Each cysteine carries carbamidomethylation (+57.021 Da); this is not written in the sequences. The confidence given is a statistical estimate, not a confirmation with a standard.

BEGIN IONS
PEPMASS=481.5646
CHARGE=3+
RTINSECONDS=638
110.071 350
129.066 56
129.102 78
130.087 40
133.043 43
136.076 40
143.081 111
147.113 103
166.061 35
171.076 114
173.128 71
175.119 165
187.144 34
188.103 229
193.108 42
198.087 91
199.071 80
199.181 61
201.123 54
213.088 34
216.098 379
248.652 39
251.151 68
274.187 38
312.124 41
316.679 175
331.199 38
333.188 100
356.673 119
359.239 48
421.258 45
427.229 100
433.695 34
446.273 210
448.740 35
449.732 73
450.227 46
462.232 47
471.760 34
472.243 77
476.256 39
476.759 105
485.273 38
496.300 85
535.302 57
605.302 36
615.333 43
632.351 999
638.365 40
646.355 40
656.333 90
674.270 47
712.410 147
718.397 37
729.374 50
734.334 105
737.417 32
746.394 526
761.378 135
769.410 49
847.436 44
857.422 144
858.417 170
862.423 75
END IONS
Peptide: [Carbamyl]-HMAYQLCHALR
Reliability: 30%
Alternative assignments: other, 70%
Measured neutral mass: 1441.672 Da
Peak identities:
175.119,y1
359.239,y3
496.300,y4
248.652,y4++
656.333,y5
769.410,y6
674.270,b5
110.071,imm H
133.043,imm C(cam)
136.076,imm Y

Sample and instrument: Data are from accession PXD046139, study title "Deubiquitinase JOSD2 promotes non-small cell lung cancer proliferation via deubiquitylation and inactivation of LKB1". Organism: Homo sapiens. The study asks how the deubiquitinase JOSD2 promotes non-small cell lung cancer growth, and it identifies LKB1 as a substrate whose kinase activity JOSD2 suppresses. Experimental condition: material: cell lysate affinity pull-down. Digestion of the proteins employed trypsin. Fragmentation was carried out by HCD, with Q Exactive Plus as the instrument.